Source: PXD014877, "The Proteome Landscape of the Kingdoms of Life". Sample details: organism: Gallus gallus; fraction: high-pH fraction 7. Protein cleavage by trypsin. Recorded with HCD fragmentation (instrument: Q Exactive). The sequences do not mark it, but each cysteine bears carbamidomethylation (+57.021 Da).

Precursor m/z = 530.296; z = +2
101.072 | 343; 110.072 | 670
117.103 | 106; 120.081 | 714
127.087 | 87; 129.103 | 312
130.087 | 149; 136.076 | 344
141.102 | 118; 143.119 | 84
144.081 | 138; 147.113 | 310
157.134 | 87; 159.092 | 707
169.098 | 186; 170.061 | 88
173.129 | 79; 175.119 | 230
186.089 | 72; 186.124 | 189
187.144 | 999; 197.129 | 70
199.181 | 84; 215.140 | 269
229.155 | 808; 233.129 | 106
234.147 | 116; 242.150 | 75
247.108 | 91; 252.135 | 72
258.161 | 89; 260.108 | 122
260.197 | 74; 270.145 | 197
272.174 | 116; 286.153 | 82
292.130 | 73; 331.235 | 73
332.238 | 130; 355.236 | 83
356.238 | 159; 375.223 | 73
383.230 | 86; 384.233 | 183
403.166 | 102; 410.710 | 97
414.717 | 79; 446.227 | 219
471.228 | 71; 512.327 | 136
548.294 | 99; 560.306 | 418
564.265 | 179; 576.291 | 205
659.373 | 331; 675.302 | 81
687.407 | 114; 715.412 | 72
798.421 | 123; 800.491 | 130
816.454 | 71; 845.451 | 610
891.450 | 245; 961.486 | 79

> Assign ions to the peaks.
- y_1, 147.113
- y_3, 375.223
- y_5, 560.306
- y_6, 659.373
- y_7, 845.451
- b_2, 215.140
- y_1-H2O, 129.103
- y_1-NH3, 130.087
- y_7-NH3^2+, 414.717
- b_2-H2O, 197.129
- a_2, 187.144
- imm Q, 101.072
- imm W, 159.092

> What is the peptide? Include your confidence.
* TLWVGQLDK: 99%